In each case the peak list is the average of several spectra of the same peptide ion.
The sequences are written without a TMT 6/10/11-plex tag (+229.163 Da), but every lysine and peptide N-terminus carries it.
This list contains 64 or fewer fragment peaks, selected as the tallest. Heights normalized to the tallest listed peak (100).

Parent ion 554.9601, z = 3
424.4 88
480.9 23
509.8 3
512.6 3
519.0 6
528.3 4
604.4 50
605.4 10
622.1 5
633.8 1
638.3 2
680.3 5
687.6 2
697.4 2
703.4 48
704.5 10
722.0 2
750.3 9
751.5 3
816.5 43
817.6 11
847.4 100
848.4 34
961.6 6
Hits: {"GGM[+15.9949]IVLPAGM[+15.9949]YHR": "90%"}
Mods: oxidation on M3 and oxidation on M10
Chemical formula: C70[13C]4H120N19[15N]O19S2
Calculated mass: 1661.8585 Da
Cleavages seen: 4 of 12
Residues the ladder does not order: G1-I4, A8-R13
Fragment assignments:
847.4: y7
424.4: y7++
604.4: b4
703.4: b5
816.5: b6
848.4: y7 iso1
480.9: y8++
817.6: b6 iso1
704.5: b5 iso1
605.4: b4 iso1
750.3: y6
751.5: y6 iso1

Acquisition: The sample was prepared from Zea mays. These are CID spectra. Fragment masses are of low resolution, good to about 0.5 m/z.